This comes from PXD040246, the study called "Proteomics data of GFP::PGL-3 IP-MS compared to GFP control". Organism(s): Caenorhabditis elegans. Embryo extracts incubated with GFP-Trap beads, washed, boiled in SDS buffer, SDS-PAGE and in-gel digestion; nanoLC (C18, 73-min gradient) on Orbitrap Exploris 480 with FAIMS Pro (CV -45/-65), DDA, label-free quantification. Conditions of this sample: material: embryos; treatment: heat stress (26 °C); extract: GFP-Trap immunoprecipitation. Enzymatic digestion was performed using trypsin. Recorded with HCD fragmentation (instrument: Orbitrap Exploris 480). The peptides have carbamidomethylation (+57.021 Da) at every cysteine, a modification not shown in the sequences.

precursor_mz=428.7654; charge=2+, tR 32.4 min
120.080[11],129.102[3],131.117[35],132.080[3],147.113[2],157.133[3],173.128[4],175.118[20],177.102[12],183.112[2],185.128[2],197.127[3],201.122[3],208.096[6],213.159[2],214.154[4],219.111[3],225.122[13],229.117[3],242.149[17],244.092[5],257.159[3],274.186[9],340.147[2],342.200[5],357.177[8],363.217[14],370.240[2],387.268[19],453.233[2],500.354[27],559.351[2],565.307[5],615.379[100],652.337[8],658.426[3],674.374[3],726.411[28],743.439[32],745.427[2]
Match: LQDILVR (confidence 99%)
Molecular formula: C38H69N11O11
Theoretical neutral mass: 855.5178 Da
Bonds covered: 6 of 6
Organism: Caenorhabditis elegans
Observed mass: 855.516 Da
Labelled peaks:
175.118  y1
201.122  int. DI-CO
213.159  int. LV
214.154  a2
225.122  b2-NH3
229.117  int. DI
242.149  b2
244.092  int. QD
257.159  y2-NH3
274.186  y2
340.147  b3-NH3
342.200  int. DIL
357.177  b3
363.217  y6-H2O^2
370.240  y3-NH3
387.268  y3
453.233  b4-NH3
500.354  y4
615.379  y5
726.411  y6-NH3
743.439  y6